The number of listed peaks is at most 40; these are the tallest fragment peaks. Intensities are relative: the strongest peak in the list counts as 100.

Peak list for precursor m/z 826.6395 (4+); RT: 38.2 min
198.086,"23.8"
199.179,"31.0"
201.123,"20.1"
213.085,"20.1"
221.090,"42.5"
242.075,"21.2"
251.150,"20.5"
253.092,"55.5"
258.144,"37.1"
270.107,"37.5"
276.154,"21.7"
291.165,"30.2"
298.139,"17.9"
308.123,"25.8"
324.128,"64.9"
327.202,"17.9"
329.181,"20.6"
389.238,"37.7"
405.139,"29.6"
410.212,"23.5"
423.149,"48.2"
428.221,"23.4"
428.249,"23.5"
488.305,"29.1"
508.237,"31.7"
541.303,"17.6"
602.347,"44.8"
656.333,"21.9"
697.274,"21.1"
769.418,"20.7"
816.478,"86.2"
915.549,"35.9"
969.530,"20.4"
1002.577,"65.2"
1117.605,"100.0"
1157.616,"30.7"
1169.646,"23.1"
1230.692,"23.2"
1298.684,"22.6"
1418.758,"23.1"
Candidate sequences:
1. GPDESDLHIMENGSILC[Carbamidomethyl]HESLSIIDLHSGK: 0.90
Modifications: carbamidomethylation on C17
Formula: C139H223N39O50S2
Bond coverage: 9 of 29
Stretches of unproven order: G1-D3, E4-H18, S20-L21, S22-I23, S28-K30
Fragment ions:
198.086,"23.8" = ?
199.179,"31.0" = ?
201.123,"20.1" = ?
213.085,"20.1" = ?
221.090,"42.5" = ?
242.075,"21.2" = ?
251.150,"20.5" = ?
253.092,"55.5" = ?
258.144,"37.1" = ?
270.107,"37.5" = b3
276.154,"21.7" = ?
291.165,"30.2" = y3
298.139,"17.9" = ?
308.123,"25.8" = ?
324.128,"64.9" = ?
327.202,"17.9" = ?
329.181,"20.6" = ?
389.238,"37.7" = ?
405.139,"29.6" = ?
410.212,"23.5" = y4-H2O
423.149,"48.2" = ?
428.221,"23.4" = y4
428.249,"23.5" = ?
488.305,"29.1" = ?
508.237,"31.7" = ?
541.303,"17.6" = y5
602.347,"44.8" = ?
656.333,"21.9" = y6
697.274,"21.1" = ?
769.418,"20.7" = y7
816.478,"86.2" = ?
915.549,"35.9" = ?
969.530,"20.4" = y9
1002.577,"65.2" = ?
1117.605,"100.0" = ?
1157.616,"30.7" = ?
1169.646,"23.1" = y11
1230.692,"23.2" = ?
1298.684,"22.6" = y12
1418.758,"23.1" = ?

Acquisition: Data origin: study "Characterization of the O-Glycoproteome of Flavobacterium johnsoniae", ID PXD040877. Derived from Flavobacterium johnsoniae UW101. Conditions of this sample: strain: UW101; material: soluble fraction; extract: SDS-PAGE gel bands, trypsin digest. The proteins were cleaved with trypsin. Tandem mass spectra were obtained on Orbitrap Fusion Lumos.